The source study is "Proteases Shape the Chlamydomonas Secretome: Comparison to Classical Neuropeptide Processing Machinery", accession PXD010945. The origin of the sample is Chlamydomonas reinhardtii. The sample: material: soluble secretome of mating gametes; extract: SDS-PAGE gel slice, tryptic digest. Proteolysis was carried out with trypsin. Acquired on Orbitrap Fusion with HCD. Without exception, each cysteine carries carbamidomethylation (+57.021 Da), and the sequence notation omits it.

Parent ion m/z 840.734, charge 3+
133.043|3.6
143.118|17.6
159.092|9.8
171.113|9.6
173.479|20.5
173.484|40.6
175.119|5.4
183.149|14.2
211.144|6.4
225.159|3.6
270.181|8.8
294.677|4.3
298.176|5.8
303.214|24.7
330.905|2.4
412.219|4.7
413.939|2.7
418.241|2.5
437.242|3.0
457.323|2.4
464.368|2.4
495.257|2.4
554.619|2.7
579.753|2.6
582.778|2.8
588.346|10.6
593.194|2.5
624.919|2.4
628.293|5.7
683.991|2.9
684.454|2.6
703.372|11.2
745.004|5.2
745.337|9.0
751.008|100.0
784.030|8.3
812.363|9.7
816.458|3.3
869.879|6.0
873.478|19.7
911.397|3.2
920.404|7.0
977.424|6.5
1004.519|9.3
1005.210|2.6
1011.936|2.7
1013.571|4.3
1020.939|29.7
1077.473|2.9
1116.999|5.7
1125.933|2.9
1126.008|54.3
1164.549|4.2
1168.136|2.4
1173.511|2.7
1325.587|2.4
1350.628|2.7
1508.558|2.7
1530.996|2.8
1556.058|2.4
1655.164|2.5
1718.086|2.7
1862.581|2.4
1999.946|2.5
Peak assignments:
175.119 y1
303.214 y2
418.241 y3
588.346 y5
294.677 y5^2+
703.372 y6
816.458 y7
873.478 y8
437.242 y8^2+
1004.519 y9
1164.549 y10
582.778 y10^2+
1350.628 y11
812.363 y14^2+
869.879 y15^2+
920.404 y16^2+
977.424 y17^2+
1020.939 y18^2+
1077.473 y19^2+
1126.008 y20^2+
751.008 y20^3+
784.030 y21^3+
171.113 b2
270.181 b3
911.397 y16-H2O^2+
1011.936 y18-H2O^2+
1116.999 y20-H2O^2+
143.118 a2
183.149 internal-PL-CO
211.144 internal-PL
298.176 internal-PLS
412.219 internal-PLSN
628.293 internal-PLSNTN(+0.98)
133.043 Imm-C(cam)
159.092 Imm-W
Peptide: GLVPLSNTN(+0.98)GESWCMGLDGLDKR - 0.99
Elemental formula: C106H170N30O37S2; Share of listed intensity explained: 75%; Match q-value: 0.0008; Species: Chlamydomonas reinhardtii